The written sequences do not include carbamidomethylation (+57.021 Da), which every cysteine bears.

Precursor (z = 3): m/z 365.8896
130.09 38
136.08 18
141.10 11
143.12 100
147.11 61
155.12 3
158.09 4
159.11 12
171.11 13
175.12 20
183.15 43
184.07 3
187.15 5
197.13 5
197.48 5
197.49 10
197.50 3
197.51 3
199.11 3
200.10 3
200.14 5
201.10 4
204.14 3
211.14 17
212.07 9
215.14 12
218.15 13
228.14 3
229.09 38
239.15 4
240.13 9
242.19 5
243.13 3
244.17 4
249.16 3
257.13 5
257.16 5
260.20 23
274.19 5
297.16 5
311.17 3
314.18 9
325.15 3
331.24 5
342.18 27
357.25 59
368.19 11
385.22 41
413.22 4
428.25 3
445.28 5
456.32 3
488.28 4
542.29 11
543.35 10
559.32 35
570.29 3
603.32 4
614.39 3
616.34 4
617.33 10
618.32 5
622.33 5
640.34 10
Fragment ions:
147.11  y1
260.20  y2
357.25  y3
456.32  y4
543.35  y5
614.39  y6
257.16  b2
385.22  b4
640.34  b7
130.09  y1-17
242.19  y2-18
239.15  b2-18
240.13  b2-17
311.17  b3-17
368.19  b4-17
622.33  b7-18
257.13  internal-QAG
297.16  internal-AGPA
Best match: KQAGPASVPLK, probability 0.99
Modifications: none
Monoisotopic mass: 1094.6448 Da
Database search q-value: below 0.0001
Order taken from the database: K1-Q2, A3-G4

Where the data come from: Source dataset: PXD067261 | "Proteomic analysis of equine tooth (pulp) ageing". Sample origin: Equus caballus. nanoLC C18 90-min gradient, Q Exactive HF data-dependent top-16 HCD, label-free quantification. Experimental condition: material: dental pulp of cheek tooth; extract: guanidine hydrochloride extract. Digestion: trypsin. Measured on Q Exactive HF.